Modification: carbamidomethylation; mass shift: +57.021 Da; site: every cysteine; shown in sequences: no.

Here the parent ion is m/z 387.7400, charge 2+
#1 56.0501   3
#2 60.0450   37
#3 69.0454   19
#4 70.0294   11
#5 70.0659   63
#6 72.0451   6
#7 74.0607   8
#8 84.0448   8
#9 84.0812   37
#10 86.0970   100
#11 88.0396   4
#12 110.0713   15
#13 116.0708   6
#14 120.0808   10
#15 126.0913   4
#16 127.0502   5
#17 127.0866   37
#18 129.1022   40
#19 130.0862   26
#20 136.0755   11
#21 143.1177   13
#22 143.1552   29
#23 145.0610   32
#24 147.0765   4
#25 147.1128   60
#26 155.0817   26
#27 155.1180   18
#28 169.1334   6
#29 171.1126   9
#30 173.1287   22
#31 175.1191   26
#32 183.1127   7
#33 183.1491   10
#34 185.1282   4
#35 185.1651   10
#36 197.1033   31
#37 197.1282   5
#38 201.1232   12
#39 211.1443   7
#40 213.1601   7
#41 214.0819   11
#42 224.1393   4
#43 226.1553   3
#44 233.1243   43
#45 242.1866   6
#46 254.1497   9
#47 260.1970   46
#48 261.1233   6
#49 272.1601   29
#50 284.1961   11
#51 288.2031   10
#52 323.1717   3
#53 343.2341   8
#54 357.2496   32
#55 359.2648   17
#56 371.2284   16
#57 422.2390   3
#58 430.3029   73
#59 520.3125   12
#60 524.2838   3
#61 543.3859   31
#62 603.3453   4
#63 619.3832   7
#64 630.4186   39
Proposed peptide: GSSLAVIK (confidence 99%)
Mods: none
Formula: C34H63N9O11
Calculated mass: 773.4647 Da
Precursor mass error: +1.0 ppm
Matched intensity: 52%
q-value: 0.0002
Protein match: Putative methionyl-tRNA synthetase (G4V705)
Taxon: Schistosoma mansoni
Neutral mass: 773.465 Da
Peak annotations: 60.0450 -> imm(S) | 84.0812 -> imm(K-NH3) | 86.0970 -> imm(L/I) | 127.0502 -> b2-H2O+ | 129.1022 -> y1-H2O+ | 130.0862 -> y1-NH3+ | 145.0610 -> b2+ | 147.1128 -> y1+ | 214.0819 -> b3-H2O+ | 242.1866 -> y2-H2O+ | 254.1497 -> int. SLA-H2O | 260.1970 -> y2+ | 272.1601 -> int. SLA | 284.1961 -> int. LAV | 359.2648 -> y3+ | 371.2284 -> int. SLAV | 430.3029 -> y4+ | 543.3859 -> y5+ | 630.4186 -> y6+

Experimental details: Sample from Schistosoma mansoni. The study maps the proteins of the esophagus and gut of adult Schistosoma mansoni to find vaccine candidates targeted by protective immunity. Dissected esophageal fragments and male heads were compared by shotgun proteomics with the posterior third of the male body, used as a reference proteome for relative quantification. Digestion of the proteins employed trypsin.